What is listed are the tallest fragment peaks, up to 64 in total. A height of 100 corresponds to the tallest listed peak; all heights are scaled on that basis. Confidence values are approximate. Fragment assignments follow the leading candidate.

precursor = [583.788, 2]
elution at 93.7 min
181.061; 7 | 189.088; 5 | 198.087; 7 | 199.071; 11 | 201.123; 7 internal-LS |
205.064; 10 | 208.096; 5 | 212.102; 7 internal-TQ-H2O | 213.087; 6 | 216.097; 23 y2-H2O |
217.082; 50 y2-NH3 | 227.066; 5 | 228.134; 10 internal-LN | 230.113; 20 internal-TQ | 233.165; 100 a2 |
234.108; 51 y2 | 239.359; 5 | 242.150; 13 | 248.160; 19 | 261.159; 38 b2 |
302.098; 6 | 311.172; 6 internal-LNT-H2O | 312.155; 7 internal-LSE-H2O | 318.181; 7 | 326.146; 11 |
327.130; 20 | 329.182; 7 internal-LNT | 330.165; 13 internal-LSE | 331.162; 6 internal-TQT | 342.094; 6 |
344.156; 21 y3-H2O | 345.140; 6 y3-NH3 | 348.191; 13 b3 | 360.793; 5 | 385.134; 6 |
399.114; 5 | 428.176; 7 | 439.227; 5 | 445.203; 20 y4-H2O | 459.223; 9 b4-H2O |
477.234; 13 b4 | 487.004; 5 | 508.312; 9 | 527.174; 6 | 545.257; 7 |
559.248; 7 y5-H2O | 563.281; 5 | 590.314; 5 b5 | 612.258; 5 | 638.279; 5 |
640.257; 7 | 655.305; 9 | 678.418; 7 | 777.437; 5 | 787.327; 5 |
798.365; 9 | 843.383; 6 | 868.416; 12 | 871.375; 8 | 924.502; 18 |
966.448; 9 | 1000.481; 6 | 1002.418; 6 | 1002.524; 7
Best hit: FLSELNTQTN (near certain)
Mods: none
Theoretical neutral mass: 1165.5615 Da
Intensity explained: 57%
Cleavages seen: 5 of 9
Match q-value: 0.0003
Protein match: Threonine synthase (thrC, Q8KAW6)
Protein positions: 432-441
Residues whose order the peaks leave open: F1-L2, N6-Q8, T9-N10

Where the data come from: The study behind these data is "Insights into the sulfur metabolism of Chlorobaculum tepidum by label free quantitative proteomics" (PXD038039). The specimen is from Chlorobaculum tepidum TLS. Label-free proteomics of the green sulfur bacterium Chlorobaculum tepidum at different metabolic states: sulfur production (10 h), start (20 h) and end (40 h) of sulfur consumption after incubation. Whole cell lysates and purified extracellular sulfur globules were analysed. Sample conditions: material: whole cell lysate; time: 40 hours post incubation. Digested with trypsin. The data were collected using HCD fragmentation.